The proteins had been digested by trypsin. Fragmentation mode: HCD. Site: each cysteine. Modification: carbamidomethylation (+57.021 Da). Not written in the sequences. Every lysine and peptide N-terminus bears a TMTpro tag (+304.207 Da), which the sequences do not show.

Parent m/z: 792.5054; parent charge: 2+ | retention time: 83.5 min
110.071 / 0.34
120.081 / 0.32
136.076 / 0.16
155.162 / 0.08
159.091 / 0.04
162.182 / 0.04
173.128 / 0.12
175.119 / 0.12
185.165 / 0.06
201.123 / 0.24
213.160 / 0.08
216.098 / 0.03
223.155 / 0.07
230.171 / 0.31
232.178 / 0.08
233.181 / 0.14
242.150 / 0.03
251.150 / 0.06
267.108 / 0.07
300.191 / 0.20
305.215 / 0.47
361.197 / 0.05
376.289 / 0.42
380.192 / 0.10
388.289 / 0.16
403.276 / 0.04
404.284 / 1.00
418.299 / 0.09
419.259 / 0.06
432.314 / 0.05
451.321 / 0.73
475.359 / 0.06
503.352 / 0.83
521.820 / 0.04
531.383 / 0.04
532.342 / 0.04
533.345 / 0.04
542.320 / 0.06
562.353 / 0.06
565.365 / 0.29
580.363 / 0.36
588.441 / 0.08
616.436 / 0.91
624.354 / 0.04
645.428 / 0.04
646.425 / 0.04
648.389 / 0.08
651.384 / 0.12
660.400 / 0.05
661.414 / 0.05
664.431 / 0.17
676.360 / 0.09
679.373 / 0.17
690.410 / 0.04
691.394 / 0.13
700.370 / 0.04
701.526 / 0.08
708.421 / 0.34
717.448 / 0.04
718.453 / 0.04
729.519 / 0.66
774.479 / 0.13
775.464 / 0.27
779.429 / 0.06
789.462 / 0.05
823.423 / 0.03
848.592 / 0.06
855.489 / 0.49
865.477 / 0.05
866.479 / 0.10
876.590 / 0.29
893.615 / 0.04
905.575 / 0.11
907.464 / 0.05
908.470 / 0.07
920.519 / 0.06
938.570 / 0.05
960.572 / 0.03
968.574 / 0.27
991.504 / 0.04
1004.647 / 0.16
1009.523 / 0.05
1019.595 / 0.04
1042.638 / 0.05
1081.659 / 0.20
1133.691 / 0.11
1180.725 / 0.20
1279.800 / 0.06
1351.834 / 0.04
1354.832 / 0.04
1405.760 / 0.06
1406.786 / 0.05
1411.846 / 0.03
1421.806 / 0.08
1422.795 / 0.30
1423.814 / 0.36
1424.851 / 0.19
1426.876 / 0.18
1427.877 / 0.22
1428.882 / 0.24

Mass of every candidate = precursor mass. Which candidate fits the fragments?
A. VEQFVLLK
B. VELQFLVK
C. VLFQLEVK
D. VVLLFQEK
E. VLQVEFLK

It's D: VVLLFQEK.

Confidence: high
Ions assigned: 404.284 (b1) | 616.436 (b3) | 503.352 (b2) | 451.321 (y1) | 729.519 (b4) | 855.489 (y4) | 305.215 (tag ion) | 376.289 (a1) | 580.363 (y2) | 708.421 (y3) | 120.081 (imm(F)) | 876.590 (b5) | 968.574 (y5) | 1180.725 (y7) | 1081.659 (y6) | 1004.647 (b6) | 691.394 (y3-NH3) | 1133.691 (b7) | 701.526 (a4) | 588.441 (a3) | 213.160 (VL internal) | 848.592 (a5) | 185.165 (VL-CO internal) | 475.359 (a2) | 562.353 (y2-H2O) | 690.410 (y3-H2O)